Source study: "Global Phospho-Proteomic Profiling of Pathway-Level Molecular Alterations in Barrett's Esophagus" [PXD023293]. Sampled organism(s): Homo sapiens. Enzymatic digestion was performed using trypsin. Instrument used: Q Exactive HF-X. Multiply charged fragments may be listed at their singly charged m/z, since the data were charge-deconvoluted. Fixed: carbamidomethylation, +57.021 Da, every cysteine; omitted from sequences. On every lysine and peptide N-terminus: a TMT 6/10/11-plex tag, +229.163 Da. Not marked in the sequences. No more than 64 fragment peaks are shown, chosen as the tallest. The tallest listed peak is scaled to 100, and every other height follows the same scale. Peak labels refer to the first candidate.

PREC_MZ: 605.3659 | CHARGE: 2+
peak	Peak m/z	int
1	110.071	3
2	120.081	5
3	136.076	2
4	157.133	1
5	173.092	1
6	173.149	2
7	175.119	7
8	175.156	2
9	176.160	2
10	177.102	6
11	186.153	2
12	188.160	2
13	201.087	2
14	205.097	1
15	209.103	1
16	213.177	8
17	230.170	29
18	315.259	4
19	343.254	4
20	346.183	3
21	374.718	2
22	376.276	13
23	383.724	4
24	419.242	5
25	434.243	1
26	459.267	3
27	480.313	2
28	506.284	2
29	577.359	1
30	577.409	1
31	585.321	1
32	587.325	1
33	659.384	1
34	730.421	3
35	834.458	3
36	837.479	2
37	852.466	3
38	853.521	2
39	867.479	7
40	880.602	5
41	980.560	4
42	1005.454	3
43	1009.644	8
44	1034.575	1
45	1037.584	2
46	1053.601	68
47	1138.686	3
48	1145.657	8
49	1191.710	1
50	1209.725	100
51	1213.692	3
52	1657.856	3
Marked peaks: y1 +R 175.119, y6 659.384, y7 +A 730.421, y8 +H 867.479, y8++ 434.243, b1 +I 343.254, b2 +H 480.313, b5++ +ASQ 383.724, b6 +A 837.479, b6++ 419.242, b5-H2O++ 374.718, a1 315.259, parent 1209.725, imm H 110.071, whole tag 230.170
Plausible peptides:
1. IHASQAVVR	90%
Formula: C50[13C]4H93N16[15N]O14
Precursor error: -1.7 ppm
Matched intensity: 49%
Cleavages seen: 6 of 8
Protein: Cell adhesion molecule 4 (CADM4, Q8NFZ8)
Residues: 228-236
Taxon: Homo sapiens
Observed mass: 1208.717 Da
Order taken from the database: S4-Q5